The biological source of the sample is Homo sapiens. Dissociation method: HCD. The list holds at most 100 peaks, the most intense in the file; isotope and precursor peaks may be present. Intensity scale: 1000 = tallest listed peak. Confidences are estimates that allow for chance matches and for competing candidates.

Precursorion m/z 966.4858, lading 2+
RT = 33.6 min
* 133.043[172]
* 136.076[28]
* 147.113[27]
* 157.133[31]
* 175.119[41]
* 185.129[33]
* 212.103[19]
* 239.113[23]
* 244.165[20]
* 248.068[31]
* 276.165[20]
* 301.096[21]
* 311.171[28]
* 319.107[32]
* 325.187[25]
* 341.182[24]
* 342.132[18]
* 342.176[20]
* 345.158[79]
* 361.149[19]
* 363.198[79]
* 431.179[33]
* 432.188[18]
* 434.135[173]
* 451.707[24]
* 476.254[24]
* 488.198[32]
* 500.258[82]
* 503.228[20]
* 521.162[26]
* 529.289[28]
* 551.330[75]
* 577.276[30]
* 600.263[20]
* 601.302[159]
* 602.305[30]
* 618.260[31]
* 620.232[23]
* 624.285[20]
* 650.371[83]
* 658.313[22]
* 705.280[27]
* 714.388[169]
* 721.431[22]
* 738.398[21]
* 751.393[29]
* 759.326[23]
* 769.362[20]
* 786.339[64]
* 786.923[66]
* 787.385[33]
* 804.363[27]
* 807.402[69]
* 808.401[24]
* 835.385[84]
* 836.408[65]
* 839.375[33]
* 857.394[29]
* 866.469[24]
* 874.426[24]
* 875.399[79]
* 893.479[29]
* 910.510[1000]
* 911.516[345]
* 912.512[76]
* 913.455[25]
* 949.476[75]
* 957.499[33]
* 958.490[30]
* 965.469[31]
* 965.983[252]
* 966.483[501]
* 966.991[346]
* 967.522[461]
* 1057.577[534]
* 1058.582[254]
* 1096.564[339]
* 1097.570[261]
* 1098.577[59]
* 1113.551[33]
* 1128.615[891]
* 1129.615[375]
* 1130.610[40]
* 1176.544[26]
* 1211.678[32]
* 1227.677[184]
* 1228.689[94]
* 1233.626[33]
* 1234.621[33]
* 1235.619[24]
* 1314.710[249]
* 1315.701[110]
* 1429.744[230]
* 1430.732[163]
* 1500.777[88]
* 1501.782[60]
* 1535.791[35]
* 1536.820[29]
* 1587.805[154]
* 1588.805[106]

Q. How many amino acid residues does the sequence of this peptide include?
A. Its length is 18 residues.

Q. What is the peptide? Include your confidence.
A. ALC[+57.0215]SADSVAFPVLTHSTR - 99%

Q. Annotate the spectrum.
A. 175.119: y1+; 276.165: y2+; 363.198: y3+; 500.258: y4+; 601.302: y5+; 714.388: y6+; 910.510: y8+; 1057.577: y9+; 529.289: y9++; 1128.615: y10+; 1227.677: y11+; 1314.710: y12+; 1429.744: y13+; 1500.777: y14+; 1587.805: y15+; 874.426: y16++; 185.129: b2+; 345.158: b3+; 432.188: b4+; 503.228: b5+; 618.260: b6+; 705.280: b7+; 804.363: b8+; 875.399: b9+; 893.479: y8-NH3+; 786.339: b8-H2O+; 857.394: b9-H2O+; 157.133: a2+; 966.483: precursor++; 239.113: int. TH; 248.068: int. C[+57.0215]S; 301.096: int. C[+57.0215]SA-H2O; 319.107: int. C[+57.0215]SA; 434.135: int. C[+57.0215]SAD; 133.043: imm. C(cam); 602.305: y5+ 13C; 911.516: y8+ 13C; 912.512: y8+ 13C2; 966.991: precursor++ 13C; 1058.582: y9+ 13C; 1129.615: y10+ 13C; 1130.610: y10+ 13C2; 1228.689: y11+ 13C; 1501.782: y14+ 13C; 1588.805: y15+ 13C

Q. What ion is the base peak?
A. mz=910.510; ion=y8+; description=the last 8 residues (PVLTHSTR), charge 1+

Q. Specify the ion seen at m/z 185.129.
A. The ion observed at m/z 185.129 is b2+. It represents the first 2 residues (AL), charge 1+.

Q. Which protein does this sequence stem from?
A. GTPase-activating protein and VPS9 domain-containing protein 1 (GAPVD1, Q14C86), residues 1127 to 1144.